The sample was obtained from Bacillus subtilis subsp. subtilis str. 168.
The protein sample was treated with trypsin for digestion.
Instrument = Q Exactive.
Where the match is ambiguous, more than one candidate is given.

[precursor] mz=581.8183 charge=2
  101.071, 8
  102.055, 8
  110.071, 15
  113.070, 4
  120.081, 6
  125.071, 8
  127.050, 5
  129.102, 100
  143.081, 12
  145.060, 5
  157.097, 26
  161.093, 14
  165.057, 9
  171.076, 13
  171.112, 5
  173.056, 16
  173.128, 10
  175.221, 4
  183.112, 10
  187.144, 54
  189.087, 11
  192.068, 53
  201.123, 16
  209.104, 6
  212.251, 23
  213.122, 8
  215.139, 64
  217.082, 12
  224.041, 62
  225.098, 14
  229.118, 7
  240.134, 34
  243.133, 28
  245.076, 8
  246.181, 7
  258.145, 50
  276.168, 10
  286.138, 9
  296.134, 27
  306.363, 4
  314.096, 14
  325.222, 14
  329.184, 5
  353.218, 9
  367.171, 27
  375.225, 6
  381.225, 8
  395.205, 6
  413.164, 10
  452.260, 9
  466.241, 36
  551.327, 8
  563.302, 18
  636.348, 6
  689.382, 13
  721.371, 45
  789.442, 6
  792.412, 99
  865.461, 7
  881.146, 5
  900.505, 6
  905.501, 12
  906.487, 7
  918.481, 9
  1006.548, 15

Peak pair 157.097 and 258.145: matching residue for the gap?
A difference of 101.048 is observed; it matches threonine (T), residue mass 101.048.

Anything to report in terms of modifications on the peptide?
No modifications to list.

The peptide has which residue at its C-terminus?
Lysine (K)

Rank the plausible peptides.
GVTLASASTLDK
Confidence in the match: high, 99%
Lower-ranked matches: -

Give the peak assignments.
m/z 375.225: y3
m/z 563.302: y5
m/z 721.371: y7
m/z 792.412: y8
m/z 905.501: y9
m/z 1006.548: y10
m/z 157.097: b2
m/z 258.145: b3
m/z 240.134: b3-H2O
m/z 353.218: b4-H2O
m/z 129.102: a2

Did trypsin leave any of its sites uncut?
No, none.

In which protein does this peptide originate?
Large ribosomal subunit protein uL18 (rplR, P46899), residues 50 to 61.

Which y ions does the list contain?
y3, y5, y7, y8, y9 and y10.

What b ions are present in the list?
b2 and b3.